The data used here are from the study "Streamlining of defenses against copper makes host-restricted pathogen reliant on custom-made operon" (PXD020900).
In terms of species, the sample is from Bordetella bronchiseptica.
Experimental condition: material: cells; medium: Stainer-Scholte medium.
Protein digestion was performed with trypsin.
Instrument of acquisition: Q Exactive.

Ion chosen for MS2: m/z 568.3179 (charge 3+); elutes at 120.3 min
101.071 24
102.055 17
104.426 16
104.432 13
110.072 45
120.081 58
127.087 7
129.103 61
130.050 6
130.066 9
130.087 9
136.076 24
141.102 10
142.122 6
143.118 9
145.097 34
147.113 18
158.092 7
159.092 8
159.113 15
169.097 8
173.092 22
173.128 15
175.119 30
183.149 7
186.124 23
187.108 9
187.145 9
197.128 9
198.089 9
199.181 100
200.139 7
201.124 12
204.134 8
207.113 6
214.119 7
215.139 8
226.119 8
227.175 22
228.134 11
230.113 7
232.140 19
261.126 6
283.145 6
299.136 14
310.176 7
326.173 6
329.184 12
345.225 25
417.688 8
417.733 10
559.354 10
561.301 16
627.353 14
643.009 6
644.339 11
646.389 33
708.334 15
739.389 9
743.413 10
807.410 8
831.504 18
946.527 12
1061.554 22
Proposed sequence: LITAGSVDDGKSTLIGR
Conf.: confident, 99%
Mods: none
Theoretical neutral mass: 1701.9261 Da
Precursor error: +3.4 ppm
Bond coverage: 9 of 16
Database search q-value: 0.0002
Taxon: Bordetella bronchiseptica
Observed mass: 1701.932 Da
Order not shown by the fragments: T3-V7, G10-K11, T13-L14
Explained peaks:
- y1-NH3, 158.09
- y1, 175.12
- a2, 199.18
- b2, 227.18
- TAG internal, 230.11
- y2, 232.14
- y3, 345.23
- y5, 559.35
- y13-NH3^2, 644.34
- y6, 646.39
- b8-H2O, 739.39
- y8, 831.50
- y9, 946.53
- y10, 1061.55